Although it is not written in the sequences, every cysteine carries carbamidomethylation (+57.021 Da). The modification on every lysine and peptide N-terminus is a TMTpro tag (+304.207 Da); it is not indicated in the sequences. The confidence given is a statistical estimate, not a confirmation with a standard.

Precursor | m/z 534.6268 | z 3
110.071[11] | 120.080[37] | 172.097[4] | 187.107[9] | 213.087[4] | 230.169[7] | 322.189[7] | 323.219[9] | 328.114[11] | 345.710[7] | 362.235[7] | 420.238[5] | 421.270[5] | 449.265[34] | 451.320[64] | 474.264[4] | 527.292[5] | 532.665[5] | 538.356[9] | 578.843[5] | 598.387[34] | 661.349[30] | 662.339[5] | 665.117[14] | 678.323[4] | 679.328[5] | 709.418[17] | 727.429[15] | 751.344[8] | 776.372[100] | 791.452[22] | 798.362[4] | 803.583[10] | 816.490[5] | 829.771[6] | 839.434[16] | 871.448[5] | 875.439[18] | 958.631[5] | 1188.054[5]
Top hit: GSPDDVEFK
Match confidence: 99%
Other candidates: none
Modified residues: only the fixed ones
Bond coverage: 7 of 8
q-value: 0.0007
Order not fixed by the main ion series: P3-D4
Peaks accounted for: 451.320 y1 +K | 598.387 y2 +F | 727.429 y3 +E | 362.235 b1 +G | 449.265 b2 +S | 661.349 b4 +PD | 776.372 b5 +D | 875.439 b6 +V | 709.418 y3-H2O | 421.270 a2 | 213.087 int PD | 328.114 int PDD | 120.080 immonium F

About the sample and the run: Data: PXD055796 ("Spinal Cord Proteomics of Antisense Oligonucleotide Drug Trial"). Organism: Homo sapiens. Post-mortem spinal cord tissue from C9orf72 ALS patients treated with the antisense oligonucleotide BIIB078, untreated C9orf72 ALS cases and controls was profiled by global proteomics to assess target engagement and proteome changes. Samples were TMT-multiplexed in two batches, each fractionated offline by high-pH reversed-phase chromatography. The sample: run type: fraction series; material: spinal cord tissue; extract: high-pH reversed-phase peptide fraction; fraction: 54. Protease used: trypsin. Which instrument and fragmentation? Orbitrap Astral and HCD.